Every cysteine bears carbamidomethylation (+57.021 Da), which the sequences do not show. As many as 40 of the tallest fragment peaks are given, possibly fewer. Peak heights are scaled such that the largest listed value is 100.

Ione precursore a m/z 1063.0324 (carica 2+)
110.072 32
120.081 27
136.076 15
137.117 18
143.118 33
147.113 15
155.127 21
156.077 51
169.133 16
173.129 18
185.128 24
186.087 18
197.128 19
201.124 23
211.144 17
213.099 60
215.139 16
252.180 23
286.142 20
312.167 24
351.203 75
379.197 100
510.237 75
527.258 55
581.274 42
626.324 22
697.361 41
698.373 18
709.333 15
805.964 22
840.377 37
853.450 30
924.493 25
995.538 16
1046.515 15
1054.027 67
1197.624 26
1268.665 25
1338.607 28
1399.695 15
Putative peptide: QPGLMAQMATTAAGVAVGSAVGH
Confidence in the match: 0.99
Could also be: nothing close
Modified residues: none
Calculated monoisotopic mass: 2124.0456 Da
Precursor mass error: +2.2 ppm
Intensity explained: 61%
Peak labels: {"y_1": 156.077, "y_2": 213.099, "y_3": 312.167, "y_7": 626.324, "y_8": 697.361, "y_10": 853.450, "y_11": 924.493, "y_12": 995.538, "y_14": 1197.624, "y_15": 1268.665, "y_16": 1399.695, "b_5": 527.258, "b_4-NH3": 379.197, "b_5-NH3": 510.237, "b_6-NH3": 581.274, "b_7-NH3": 709.333, "b_8-NH3": 840.377, "precursor-H2O^2": 1054.027, "immonium H": 110.072}

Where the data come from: Source species: Homo sapiens. Recorded for this sample: material: formalin-fixed paraffin-embedded tumor tissue; clinical group: diffuse large B-cell lymphoma; mixed: patient tumor and super-SILAC cell line standard; extract: tryptic peptides, strong anion exchange fractionation. These are HCD spectra.